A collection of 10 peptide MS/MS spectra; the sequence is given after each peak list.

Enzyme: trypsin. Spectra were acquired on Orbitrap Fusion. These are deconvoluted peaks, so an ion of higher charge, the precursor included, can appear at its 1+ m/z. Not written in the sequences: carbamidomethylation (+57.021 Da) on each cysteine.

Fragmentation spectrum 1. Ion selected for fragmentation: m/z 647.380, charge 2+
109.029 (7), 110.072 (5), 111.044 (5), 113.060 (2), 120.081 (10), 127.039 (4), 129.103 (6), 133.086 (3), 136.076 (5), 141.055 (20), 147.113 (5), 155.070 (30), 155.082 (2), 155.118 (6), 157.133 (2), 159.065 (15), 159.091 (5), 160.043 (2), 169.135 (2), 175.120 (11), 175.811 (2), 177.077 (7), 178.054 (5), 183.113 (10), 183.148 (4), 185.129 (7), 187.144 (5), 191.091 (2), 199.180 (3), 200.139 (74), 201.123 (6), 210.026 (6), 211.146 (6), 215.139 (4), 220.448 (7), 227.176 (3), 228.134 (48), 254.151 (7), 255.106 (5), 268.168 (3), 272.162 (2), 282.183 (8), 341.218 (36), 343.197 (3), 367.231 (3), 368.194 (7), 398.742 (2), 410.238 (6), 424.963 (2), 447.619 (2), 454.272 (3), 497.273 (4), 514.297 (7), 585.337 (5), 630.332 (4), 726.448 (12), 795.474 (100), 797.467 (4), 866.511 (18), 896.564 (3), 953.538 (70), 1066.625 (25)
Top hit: NLLSAPLAPLER (secure, 99%)
Modified residues: none
Chemical formula: C58H100N16O17
Theoretical neutral mass: 1292.7452 Da
Order not fixed by the main ion series: N1-L2, P6-L7, P9-E11
Fragment annotation: y_1 = 175.12 | y_4 = 514.30 | y_5 = 585.34 | y_7 = 795.47 | y_8 = 866.51 | y_9 = 953.54 | y_10 = 1066.63 | b_2 = 228.13 | b_3 = 341.22 | y_4-NH3 = 497.27 | b_4-H2O = 410.24 | a_2 = 200.14 | internal-LA-CO = 157.13 | internal-LS-H2O = 183.11 | internal-PL-CO = 183.15 | internal-LA = 185.13 | internal-LL-CO = 199.18 | internal-LS = 201.12 | internal-PL = 211.15 | internal-LL = 227.18 | internal-LSA-H2O = 254.15 | internal-LSA = 272.16 | internal-APL = 282.18

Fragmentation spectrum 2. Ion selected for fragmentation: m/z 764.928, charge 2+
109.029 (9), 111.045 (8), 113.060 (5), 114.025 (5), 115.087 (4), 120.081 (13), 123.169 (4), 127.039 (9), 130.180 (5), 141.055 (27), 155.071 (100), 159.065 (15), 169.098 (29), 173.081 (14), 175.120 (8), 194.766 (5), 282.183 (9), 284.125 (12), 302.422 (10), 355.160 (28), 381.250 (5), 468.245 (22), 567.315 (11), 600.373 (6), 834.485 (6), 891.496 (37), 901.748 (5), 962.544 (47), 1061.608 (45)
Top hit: ADPAIVAGYAAQLLR (secure, 98%)
Modified residues: none
Chemical formula: C69H113N19O20
Theoretical neutral mass: 1527.8409 Da
Order not fixed by the main ion series: A1-P3, Y9-L14
Fragment annotation: y_1 = 175.12 | y_7 = 834.49 | y_8 = 891.50 | y_9 = 962.54 | y_10 = 1061.61 | b_3 = 284.13 | b_4 = 355.16 | b_5 = 468.25 | b_6 = 567.32 | internal-PA = 169.10 | internal-PAI = 282.18 | internal-PAIV = 381.25

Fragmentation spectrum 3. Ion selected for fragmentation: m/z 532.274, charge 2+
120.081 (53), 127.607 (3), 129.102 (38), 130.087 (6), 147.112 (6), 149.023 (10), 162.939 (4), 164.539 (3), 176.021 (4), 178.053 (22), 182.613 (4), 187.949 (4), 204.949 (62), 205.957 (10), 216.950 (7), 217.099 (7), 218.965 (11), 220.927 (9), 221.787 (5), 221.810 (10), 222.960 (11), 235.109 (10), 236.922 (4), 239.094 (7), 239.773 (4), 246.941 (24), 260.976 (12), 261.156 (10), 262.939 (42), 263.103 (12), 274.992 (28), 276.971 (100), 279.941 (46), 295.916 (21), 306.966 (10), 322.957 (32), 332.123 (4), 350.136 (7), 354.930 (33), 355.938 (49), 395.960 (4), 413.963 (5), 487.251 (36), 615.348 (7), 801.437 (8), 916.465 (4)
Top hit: FDSVKPENK (secure, 99%)
Modified residues: none
Chemical formula: C47H74N12O16
Theoretical neutral mass: 1062.5346 Da
Order not fixed by the main ion series: P6-E7
Fragment annotation: y_1 = 147.11 | y_2 = 261.16 | y_4 = 487.25 | y_5 = 615.35 | y_8 = 916.47 | b_2 = 263.10 | b_3 = 350.14 | y_1-H2O = 129.10 | y_1-NH3 = 130.09 | b_3-H2O = 332.12 | a_2 = 235.11 | immonium F = 120.08

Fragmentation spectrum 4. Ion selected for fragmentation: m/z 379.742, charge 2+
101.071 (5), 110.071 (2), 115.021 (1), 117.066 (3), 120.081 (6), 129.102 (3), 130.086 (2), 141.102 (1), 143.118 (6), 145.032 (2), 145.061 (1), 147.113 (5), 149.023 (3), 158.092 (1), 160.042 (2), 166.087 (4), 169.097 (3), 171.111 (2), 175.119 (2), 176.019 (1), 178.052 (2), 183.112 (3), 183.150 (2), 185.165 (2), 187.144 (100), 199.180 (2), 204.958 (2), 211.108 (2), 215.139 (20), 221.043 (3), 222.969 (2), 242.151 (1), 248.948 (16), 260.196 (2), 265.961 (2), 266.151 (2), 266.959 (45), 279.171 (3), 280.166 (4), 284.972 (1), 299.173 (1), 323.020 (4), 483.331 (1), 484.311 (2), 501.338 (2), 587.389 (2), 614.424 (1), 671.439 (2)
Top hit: SGIQLLK (probable, 90%)
Modified residues: none
Chemical formula: C34H63N9O10
Theoretical neutral mass: 757.4698 Da
Order not fixed by the main ion series: Q4-L5
Fragment annotation: y_1 = 147.11 | y_2 = 260.20 | y_4 = 501.34 | y_5 = 614.42 | y_6 = 671.44 | b_2 = 145.06 | y_1-H2O = 129.10 | y_1-NH3 = 130.09 | y_4-H2O = 483.33 | y_4-NH3 = 484.31 | a_2 = 117.07 | immonium Q = 101.07

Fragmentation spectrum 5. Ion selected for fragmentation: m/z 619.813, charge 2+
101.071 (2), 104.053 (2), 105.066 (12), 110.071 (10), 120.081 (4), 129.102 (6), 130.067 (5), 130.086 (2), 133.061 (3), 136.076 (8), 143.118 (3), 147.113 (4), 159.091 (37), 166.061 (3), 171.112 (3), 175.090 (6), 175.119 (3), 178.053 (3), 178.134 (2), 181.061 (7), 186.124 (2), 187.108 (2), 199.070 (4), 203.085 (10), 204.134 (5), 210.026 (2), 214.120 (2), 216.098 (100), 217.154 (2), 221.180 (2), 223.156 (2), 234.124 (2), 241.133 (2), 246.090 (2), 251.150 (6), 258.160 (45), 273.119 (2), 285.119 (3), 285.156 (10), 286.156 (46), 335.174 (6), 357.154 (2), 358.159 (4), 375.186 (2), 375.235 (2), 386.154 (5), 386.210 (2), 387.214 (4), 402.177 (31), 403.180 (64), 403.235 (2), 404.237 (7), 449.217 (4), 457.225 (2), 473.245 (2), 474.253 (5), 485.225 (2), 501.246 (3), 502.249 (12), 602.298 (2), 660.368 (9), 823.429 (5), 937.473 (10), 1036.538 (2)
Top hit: MAVNYGLDTVR (probable, 90%)
Modified residues: none
Chemical formula: C53H87N15O17S
Theoretical neutral mass: 1237.6125 Da
Order not fixed by the main ion series: M1-A2, G6-D8, T9-V10
Fragment annotation: y_1 = 175.12 | y_3 = 375.24 | y_6 = 660.37 | y_7 = 823.43 | y_8 = 937.47 | y_9 = 1036.54 | b_2 = 203.09 | a_2 = 175.09 | immonium M = 104.05 | immonium Y = 136.08

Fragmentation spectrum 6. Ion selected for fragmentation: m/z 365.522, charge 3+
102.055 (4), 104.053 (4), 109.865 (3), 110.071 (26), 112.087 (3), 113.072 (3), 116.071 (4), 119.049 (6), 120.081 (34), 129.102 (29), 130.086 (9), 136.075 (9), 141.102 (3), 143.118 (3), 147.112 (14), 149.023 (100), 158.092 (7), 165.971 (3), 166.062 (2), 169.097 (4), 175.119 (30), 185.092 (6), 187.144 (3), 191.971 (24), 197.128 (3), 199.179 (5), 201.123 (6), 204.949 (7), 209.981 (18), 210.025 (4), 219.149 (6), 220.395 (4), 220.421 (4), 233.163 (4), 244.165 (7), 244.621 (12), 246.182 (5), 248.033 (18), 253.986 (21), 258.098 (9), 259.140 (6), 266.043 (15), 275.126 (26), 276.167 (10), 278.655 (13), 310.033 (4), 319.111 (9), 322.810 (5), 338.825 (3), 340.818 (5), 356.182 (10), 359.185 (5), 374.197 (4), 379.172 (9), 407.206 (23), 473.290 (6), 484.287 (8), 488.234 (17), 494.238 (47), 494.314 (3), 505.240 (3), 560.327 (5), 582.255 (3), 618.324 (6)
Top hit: HHVNISMTR (secure, 99%)
Modified residues: none
Chemical formula: C45H75N17O13S
Theoretical neutral mass: 1093.5451 Da
Order not fixed by the main ion series: none
Fragment annotation: y_1 = 175.12 | y_2 = 276.17 | y_3 = 407.21 | y_4 = 494.24 | b_2 = 275.13 | b_3 = 374.20 | b_4 = 488.23 | b_4²⁺ = 244.62 | y_1-NH3 = 158.09 | y_2-NH3 = 259.14 | b_3-H2O = 356.18 | immonium M = 104.05 | immonium H = 110.07 | immonium R-NH3 = 112.09

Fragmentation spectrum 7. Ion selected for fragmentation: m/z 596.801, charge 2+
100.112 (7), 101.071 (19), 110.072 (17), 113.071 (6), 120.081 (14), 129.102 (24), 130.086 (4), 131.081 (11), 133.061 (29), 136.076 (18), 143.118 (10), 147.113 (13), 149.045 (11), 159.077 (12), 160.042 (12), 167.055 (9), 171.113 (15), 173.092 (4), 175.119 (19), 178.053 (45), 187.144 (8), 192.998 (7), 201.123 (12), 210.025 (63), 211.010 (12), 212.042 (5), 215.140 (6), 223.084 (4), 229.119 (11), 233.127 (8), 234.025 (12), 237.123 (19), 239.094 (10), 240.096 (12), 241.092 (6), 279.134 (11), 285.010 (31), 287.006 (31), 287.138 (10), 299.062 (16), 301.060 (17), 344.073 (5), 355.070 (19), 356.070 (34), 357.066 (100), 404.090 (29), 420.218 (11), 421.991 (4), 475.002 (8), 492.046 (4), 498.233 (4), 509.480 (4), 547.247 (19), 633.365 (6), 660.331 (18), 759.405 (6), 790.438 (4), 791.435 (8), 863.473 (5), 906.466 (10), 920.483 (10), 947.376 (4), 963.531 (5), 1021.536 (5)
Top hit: SAQFVIGEEGR (probable, 90%)
Modified residues: none
Chemical formula: C51H81N15O18
Theoretical neutral mass: 1191.5884 Da
Order not fixed by the main ion series: S1-A2, G7-G10
Fragment annotation: y_1 = 175.12 | y_5 = 547.25 | y_6 = 660.33 | y_7 = 759.41 | y_8 = 906.47 | b_2 = 159.08 | b_3 = 287.14 | a_2 = 131.08 | immonium Q = 101.07 | immonium F = 120.08

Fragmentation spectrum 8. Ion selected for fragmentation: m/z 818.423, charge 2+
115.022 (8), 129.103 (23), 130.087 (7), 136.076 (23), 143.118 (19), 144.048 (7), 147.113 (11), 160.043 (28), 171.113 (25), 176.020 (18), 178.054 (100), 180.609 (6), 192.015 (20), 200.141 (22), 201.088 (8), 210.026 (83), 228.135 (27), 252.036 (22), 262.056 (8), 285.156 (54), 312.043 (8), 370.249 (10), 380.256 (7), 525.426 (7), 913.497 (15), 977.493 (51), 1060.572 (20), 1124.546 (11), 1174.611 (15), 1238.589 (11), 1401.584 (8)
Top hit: GLNLNFPM[Oxidation]SEELKK (probable, 90%)
Modified residues: oxidation on M8
Chemical formula: C72H118N18O23S
Theoretical neutral mass: 1634.8338 Da
Order not fixed by the main ion series: G1-L2, P7-K13
Fragment annotation: y_1 = 147.11 | y_8 = 977.49 | y_9 = 1124.55 | y_10 = 1238.59 | b_2 = 171.11 | b_3 = 285.16 | y_1-H2O = 129.10 | y_1-NH3 = 130.09 | y_8-CH4SO = 913.50 | y_9-CH4SO = 1060.57 | y_10-CH4SO = 1174.61 | a_2 = 143.12

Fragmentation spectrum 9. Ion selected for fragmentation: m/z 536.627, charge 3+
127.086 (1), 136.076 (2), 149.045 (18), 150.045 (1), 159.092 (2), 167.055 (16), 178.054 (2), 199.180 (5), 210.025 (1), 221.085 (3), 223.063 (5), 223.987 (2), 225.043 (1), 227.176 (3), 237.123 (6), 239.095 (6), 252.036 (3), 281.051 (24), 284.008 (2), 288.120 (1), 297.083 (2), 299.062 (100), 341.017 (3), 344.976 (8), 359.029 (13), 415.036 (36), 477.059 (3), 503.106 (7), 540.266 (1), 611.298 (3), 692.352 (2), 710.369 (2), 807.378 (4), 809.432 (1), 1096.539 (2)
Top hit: LIVWSAEVVAGNHGR (probable, 90%)
Modified residues: none
Chemical formula: C72H114N22O20
Theoretical neutral mass: 1606.8580 Da
Order not fixed by the main ion series: V3-W4, S5-E7, G11-R15
Fragment annotation: y_5 = 540.27 | y_6 = 611.30 | y_7 = 710.37 | y_8 = 809.43 | y_11 = 1096.54 | b_2 = 227.18 | a_2 = 199.18 | immonium W = 159.09

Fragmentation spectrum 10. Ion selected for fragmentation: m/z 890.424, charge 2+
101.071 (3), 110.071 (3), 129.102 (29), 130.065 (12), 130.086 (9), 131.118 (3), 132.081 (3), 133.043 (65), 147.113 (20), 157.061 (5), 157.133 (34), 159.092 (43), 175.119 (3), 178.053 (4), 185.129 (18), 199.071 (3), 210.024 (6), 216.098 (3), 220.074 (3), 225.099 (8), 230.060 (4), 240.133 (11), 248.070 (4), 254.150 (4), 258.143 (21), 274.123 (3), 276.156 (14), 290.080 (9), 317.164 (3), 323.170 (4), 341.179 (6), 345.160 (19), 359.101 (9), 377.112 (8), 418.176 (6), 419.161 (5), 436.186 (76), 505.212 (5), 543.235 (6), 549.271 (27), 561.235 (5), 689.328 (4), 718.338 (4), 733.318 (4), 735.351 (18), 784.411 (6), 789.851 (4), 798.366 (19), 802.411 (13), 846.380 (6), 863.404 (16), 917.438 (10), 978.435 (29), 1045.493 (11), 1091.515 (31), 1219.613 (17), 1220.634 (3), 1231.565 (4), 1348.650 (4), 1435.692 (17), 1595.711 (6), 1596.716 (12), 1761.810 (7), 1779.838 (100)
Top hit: ALCSEKLDQWLCEK (secure, 99%)
Modified residues: only the fixed ones
Chemical formula: C76H122N20O25S2
Theoretical neutral mass: 1778.8331 Da
Protein match: Alpha-lactalbumin (LALBA, P00711)
Order not fixed by the main ion series: A1-L2
Fragment annotation: y_1 = 147.11 | y_2 = 276.16 | y_3 = 436.19 | y_4 = 549.27 | y_5 = 735.35 | y_6 = 863.40 | y_7 = 978.44 | y_8 = 1091.52 | y_9 = 1219.61 | y_10 = 1348.65 | y_11 = 1435.69 | y_11²⁺ = 718.34 | y_12 = 1595.71 | y_12²⁺ = 798.37 | b_2 = 185.13 | b_3 = 345.16 | b_5 = 561.24 | b_6 = 689.33 | b_7 = 802.41 | b_8 = 917.44 | b_9 = 1045.49 | b_10 = 1231.57 | y_1-H2O = 129.10 | y_1-NH3 = 130.09 | y_2-H2O = 258.14 | y_3-H2O = 418.18 | y_3-NH3 = 419.16 | y_6-NH3 = 846.38 | y_12-NH3²⁺ = 789.85 | b_7-H2O = 784.41 | a_2 = 157.13 | a_3 = 317.16 | precursor = 1779.84 | internal-CS-CO = 220.07 | internal-CS-H2O = 230.06 | internal-CS = 248.07 | internal-LC = 274.12 | internal-CE = 290.08 | internal-CSE-H2O = 359.10 | internal-CSE = 377.11 | immonium Q = 101.07 | immonium C(cam) = 133.04 | immonium W = 159.09